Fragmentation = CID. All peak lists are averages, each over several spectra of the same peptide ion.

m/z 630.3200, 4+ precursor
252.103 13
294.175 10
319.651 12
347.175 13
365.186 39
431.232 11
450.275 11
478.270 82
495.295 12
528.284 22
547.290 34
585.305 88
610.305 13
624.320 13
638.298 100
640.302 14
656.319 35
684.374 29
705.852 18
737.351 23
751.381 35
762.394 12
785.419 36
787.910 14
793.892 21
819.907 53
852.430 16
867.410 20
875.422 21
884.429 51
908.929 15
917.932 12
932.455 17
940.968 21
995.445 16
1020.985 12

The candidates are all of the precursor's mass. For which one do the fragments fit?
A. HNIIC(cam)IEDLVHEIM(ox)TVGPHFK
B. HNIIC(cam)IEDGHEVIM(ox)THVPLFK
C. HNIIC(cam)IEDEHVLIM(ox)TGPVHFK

Answer: A
Series b and y, matched ions: 25 for A, 13 for B and 21 for C.

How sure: confident
Fragment assignments:
mz,ion
252.103,b2
294.175,y2
319.651,b5 2+
347.175,b3-H2O
365.186,b3
431.232,y3
450.275,a4
478.270,b4
528.284,y4
585.305,y5
610.305,a5
624.320,y11-CH4SO 2+
638.298,b5
656.319,y11 2+
684.374,y6
705.852,y12 2+
737.351,b12 2+
751.381,b6
762.394,y13 2+
785.419,y7
787.910,y14-CH4SO 2+
793.892,b13 2+
819.907,y14 2+
852.430,y15-CH4SO 2+
867.410,b14 2+
875.422,y15-H2O 2+
884.429,y15 2+
908.929,b15-H2O 2+
917.932,b15 2+
932.455,y8
940.968,y16 2+
995.445,b8
1020.985,y17 2+